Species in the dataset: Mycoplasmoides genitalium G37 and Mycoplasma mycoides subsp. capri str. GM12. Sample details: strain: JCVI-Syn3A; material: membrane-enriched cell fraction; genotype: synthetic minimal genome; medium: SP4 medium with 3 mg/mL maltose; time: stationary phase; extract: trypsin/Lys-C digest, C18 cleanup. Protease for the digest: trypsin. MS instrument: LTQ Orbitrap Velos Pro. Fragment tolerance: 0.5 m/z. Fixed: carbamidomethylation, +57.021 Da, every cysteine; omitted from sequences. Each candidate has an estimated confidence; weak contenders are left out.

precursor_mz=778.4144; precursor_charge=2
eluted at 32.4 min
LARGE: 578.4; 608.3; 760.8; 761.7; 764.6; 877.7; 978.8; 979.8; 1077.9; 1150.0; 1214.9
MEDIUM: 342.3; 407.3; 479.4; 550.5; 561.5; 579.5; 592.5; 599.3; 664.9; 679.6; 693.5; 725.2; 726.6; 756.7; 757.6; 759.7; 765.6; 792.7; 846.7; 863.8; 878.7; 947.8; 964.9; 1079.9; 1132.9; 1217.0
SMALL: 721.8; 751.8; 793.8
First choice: NNIHVTIATGQPYK
Chance of being right: 99%
Runners-up: none
Chemical formula: C69H110N20O21
Monoisotopic mass: 1554.8154 Da
Intensity explained: 87%
Cleavages seen: 9 of 13
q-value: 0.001
Protein match: HAD hydrolase, IIB family protein (TS59_0086, A0AAE2EHU3)
Protein positions: 37-50
Observed mass: 1554.814 Da
Residues the ladder does not order: N2-I3, G10-Q11, P12-K14
Ions assigned: 342.3 [b3+], 407.3 [y3+], 479.4 [b4+], 550.5 [a5+], 561.5 [b5-NH3+], 578.4 [b5+], 579.5 [b5+ 13C], 592.5 [y5+], 599.3 [y11-H2O++], 608.3 [y11++], 679.6 [b6+], 693.5 [y6+], 721.8 [y13++], 764.6 [y7+], 765.6 [y7+ 13C], 792.7 [b7+], 793.8 [b7+ 13C], 846.7 [b8-NH3+], 863.8 [b8+], 877.7 [y8+], 878.7 [y8+ 13C], 947.8 [b9-NH3+], 964.9 [b9+], 978.8 [y9+], 979.8 [y9+ 13C], 1077.9 [y10+], 1132.9 [b11-NH3+], 1150.0 [b11+], 1214.9 [y11+]